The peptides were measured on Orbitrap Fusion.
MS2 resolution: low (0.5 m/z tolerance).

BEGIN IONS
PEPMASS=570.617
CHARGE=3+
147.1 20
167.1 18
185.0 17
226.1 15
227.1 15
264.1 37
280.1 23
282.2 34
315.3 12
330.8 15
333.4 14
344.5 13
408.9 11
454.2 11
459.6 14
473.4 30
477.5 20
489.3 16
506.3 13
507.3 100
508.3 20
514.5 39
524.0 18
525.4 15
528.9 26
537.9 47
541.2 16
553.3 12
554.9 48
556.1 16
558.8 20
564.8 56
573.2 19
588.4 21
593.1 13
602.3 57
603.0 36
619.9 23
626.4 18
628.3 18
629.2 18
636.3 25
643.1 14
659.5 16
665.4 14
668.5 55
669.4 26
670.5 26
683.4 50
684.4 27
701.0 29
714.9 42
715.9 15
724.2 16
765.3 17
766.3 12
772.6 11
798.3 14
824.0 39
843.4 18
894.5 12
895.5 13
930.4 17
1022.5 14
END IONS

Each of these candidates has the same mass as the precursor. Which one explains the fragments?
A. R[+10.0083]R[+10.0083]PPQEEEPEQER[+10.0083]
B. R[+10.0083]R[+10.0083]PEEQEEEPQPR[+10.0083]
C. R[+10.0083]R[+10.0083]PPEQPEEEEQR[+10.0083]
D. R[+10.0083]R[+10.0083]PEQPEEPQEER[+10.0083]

Best fit: B

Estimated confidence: confident, 99%
Identified fragments: 185.0: y1 | 282.2: y2 | 507.3: y4 | 636.3: y5 | 765.3: y6 | 894.5: y7 | 1022.5: y8 | 772.6: y12++ | 333.4: b2 | 408.9: b6++ | 473.4: b7++ | 537.9: b8++ | 602.3: b9++ | 714.9: b11++ | 264.1: y2-H2O | 489.3: y4-H2O | 541.2: b4-H2O | 528.9: b8-H2O++ | 167.1: y1-H2O or b2++ | 564.8: parent-H2O+++ | 508.3: y4 13C